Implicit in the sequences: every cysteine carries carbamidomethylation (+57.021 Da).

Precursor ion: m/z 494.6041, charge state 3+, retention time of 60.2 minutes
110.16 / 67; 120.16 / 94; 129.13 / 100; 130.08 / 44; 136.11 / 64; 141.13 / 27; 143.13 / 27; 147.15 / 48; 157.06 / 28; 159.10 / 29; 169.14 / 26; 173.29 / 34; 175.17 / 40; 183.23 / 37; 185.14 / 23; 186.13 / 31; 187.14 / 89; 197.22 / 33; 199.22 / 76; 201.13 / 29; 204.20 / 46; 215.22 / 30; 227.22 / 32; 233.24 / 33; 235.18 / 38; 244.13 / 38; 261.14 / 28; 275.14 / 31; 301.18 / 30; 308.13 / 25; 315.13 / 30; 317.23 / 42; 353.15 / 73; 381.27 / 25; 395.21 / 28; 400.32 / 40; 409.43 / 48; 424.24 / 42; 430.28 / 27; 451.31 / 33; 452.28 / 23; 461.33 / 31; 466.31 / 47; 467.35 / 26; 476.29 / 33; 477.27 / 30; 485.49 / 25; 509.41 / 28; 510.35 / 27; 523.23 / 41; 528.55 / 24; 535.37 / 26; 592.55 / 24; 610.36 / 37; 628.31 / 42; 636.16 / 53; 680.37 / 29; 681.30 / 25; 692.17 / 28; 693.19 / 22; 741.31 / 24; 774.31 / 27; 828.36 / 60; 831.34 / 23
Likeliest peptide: LLADAGISLTDHQK - near certain, 99%
PTMs: none | Molecular formula: C64H108N18O22 | Monoisotopic mass: 1480.7886 Da | Bond coverage: 6 of 13 | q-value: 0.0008 | Measured neutral mass: 1480.790 Da | Residues whose order the peaks leave open: A3-D4, A5-I7, S8-L9, T10-H12
Fragment matches:
ion	m/z
y1	147.15
y2	275.14
y5	628.31
y7	828.36
y10^2+	535.37
b2	227.22
y1-H2O	129.13
a2	199.22
b4-H2O or y3-NH3	395.21
y6 or b8	741.31
immonium H	110.16

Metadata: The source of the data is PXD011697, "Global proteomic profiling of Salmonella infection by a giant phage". Species: Salmonella phage SPN3US. Sample conditions: material: cells; medium: M9CA medium with glucose. Peptides were generated by digestion with trypsin. Mass spectrometer: Orbitrap Fusion Lumos. MS2 resolution: low (0.5 m/z tolerance).